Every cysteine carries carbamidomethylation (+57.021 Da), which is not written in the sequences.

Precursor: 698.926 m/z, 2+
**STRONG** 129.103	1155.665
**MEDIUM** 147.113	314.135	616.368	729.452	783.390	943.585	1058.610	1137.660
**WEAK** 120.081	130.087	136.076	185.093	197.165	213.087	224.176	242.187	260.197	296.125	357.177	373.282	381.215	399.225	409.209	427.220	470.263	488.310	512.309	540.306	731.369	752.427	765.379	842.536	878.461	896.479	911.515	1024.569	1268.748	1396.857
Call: KLPDTILGADIIK
Confidence: 0.99
Next best: none
Modifications: none
Formula: C64H113N15O19
Theoretical neutral mass: 1395.8337 Da
Cleavages seen: 11 of 12
Precursor neutral mass: 1395.837 Da
Annotation: y1 (147.113) | y2 (260.197) | y3 (373.282) | y4 (488.310) | y6 (616.368) | y7 (729.452) | y8 (842.536) | y9 (943.585) | y10 (1058.610) | y11 (1155.665) | y12 (1268.748) | b2 (242.187) | b10 (1024.569) | b11 (1137.660) | y1-H2O (129.103) | y1-NH3 (130.087) | b2-H2O (224.176) | internal-PD-CO (185.093) | internal-PD (213.087) | internal-PDT-H2O (296.125) | internal-PDT (314.135) | internal-LGAD (357.177) | internal-LPDT (427.220) | internal-PDTIL (540.306)

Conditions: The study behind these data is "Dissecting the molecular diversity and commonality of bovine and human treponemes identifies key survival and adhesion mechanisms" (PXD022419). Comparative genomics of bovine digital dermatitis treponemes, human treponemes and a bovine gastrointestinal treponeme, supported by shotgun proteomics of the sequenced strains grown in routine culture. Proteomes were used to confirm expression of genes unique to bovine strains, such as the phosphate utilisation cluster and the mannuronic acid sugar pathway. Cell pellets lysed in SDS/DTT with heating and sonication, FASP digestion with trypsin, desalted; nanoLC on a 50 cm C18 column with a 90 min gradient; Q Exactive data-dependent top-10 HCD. Recorded for this sample: organism: Treponema phagedenis; material: cell pellet. Protease used: trypsin. Spectrometer: Q Exactive.